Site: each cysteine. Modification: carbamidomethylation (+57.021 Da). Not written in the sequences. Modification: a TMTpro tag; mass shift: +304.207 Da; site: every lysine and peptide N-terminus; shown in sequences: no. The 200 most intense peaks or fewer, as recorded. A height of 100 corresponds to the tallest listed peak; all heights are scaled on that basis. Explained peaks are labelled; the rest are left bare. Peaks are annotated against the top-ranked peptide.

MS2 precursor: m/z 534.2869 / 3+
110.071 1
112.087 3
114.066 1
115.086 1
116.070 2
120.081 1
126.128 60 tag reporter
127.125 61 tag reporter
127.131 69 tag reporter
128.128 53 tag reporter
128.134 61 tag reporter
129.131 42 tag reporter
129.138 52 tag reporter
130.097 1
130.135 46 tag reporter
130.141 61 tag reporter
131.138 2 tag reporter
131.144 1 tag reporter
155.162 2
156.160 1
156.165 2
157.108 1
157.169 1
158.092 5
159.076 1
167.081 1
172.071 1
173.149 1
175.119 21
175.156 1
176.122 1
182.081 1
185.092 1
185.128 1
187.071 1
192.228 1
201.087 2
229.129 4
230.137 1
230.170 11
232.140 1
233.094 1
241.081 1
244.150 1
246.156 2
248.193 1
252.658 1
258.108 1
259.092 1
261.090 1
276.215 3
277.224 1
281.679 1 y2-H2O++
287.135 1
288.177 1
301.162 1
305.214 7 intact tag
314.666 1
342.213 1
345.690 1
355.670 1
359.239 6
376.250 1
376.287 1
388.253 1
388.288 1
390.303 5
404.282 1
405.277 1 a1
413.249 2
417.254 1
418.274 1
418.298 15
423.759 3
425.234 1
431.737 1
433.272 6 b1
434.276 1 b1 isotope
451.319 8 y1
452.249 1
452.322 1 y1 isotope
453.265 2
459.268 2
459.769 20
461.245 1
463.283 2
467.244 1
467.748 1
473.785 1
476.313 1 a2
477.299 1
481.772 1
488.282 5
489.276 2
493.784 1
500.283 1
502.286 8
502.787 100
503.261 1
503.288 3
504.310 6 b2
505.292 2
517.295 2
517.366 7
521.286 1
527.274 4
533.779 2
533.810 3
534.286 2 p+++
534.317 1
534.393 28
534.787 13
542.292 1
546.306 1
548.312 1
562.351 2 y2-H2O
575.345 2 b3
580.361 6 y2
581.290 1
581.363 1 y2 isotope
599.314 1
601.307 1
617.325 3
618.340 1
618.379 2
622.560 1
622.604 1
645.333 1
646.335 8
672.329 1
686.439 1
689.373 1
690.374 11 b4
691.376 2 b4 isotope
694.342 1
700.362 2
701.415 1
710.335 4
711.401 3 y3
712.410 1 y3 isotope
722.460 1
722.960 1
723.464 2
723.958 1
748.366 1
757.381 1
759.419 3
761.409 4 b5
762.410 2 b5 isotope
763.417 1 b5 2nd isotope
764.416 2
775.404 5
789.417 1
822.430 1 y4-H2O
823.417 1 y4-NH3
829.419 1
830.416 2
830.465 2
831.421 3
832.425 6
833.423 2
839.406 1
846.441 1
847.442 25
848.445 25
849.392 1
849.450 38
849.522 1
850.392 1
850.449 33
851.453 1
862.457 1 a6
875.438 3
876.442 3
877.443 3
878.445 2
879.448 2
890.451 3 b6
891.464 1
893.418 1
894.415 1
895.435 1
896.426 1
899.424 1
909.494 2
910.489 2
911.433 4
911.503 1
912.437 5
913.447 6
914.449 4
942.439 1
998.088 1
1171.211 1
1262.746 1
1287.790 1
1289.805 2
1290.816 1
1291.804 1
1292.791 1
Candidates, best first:
- QAADAEMEK | 0.90
Monoisotopic mass: 1599.8424 Da
Error: -2.2 ppm
Explained intensity: 50%
Cleavages seen: 8 of 8
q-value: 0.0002
Source protein: Plectin (PLEC, Q15149)
Taxon: Homo sapiens

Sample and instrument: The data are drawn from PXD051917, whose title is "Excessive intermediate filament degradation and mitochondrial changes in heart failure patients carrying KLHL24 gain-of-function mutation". Sample: Homo sapiens. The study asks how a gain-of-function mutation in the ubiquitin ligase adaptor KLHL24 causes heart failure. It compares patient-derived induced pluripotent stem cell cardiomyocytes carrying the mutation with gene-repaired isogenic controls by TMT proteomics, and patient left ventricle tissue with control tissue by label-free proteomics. The protease used was trypsin. Tandem mass spectra were obtained on Orbitrap Exploris 480 by means of HCD fragmentation.